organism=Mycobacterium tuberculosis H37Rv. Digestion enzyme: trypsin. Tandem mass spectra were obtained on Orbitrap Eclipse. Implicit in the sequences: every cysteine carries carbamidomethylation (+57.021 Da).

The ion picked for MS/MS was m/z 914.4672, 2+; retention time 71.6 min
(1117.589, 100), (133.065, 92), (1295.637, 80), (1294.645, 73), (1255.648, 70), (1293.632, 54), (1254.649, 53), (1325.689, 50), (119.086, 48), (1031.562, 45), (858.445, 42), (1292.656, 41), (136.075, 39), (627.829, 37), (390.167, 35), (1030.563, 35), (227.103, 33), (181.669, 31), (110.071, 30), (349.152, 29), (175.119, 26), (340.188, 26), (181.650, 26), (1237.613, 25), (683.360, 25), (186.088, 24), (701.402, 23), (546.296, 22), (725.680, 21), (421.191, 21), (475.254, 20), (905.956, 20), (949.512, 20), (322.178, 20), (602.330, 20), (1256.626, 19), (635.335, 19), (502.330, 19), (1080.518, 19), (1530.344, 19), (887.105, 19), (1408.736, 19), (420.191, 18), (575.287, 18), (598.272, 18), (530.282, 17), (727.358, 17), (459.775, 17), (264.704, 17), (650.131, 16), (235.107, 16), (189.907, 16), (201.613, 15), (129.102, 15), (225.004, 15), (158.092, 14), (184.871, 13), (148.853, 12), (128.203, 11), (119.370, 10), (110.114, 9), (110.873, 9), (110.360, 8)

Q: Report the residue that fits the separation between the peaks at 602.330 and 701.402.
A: Subtraction gives 99.072, which matches the residue mass of valine (V) (99.068).

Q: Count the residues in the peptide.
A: Peptide length = 16 residues.

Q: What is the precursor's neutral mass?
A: With 1.00728 as the proton mass, (m/z − 1.00728) × 2 = 1826.920 Da.

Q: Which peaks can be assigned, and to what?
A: 175.119 is y1 +R | 602.330 is y5 | 701.402 is y6 +V | 1030.563 is y9 +TVE | 1117.589 is y10 +S | 1254.649 is y11 +H | 627.829 is y11++ | 1325.689 is y12 +A | 340.188 is b3 +LPE | 158.092 is y1-NH3 | 1237.613 is y11-NH3 | 322.178 is b3-H2O | 905.956 is prec-NH3++ | 390.167 is int(PEY) | 110.071 is Imm-H | 136.075 is Imm-Y | 1255.648 is y11 isotope

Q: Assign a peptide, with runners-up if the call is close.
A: LPEYAHSTVEVLNAER (99%)

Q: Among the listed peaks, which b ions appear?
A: b3.

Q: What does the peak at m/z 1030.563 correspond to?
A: Ion: y9. m/z: 1030.563. Corresponds to the last 9 residues (TVEVLNAER), charge 1+.

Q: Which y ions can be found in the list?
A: y1, y5, y6, y9, y10, y11 and y12.

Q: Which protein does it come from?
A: Probable fatty acid synthase Fas (Fatty acid synthetase) (fas, P95029), residues 1705 to 1720.